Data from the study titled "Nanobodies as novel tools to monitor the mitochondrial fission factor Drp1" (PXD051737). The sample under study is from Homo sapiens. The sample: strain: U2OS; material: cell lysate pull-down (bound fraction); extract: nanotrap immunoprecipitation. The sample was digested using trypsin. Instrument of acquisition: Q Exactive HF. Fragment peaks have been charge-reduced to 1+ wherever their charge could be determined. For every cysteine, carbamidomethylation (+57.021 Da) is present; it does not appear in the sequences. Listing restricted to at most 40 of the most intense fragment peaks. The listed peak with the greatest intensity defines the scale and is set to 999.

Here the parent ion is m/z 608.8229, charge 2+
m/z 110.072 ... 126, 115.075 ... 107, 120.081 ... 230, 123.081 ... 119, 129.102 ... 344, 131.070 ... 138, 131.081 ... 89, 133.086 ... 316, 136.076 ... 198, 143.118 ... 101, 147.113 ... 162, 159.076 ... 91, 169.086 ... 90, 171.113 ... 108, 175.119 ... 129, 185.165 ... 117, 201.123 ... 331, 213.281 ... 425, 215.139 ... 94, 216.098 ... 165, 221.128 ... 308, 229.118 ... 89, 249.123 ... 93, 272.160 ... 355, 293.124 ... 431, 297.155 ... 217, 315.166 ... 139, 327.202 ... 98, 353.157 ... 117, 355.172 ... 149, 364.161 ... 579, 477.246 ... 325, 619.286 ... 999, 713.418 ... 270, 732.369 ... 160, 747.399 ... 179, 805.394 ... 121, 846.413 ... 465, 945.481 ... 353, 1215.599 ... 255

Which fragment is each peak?
147.113 y1 +K; 619.286 y6; 732.369 y7 +L; 846.413 y8 +N; 945.481 y9 +V; 159.076 b2 +SA; 272.160 b3 +I; 129.102 y1-H2O; 201.123 y2-NH3; 131.081 a2; 327.202 internal IVN

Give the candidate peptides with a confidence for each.
SAIVNLPGCSAK
Est. probability: 0.99

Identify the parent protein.
Coatomer subunit gamma-1 (COPG1, Q9Y678), residues 272 to 283.

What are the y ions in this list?
y1, y6, y7, y8 and y9.

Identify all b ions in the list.
b2 and b3.

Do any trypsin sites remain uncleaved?
Zero.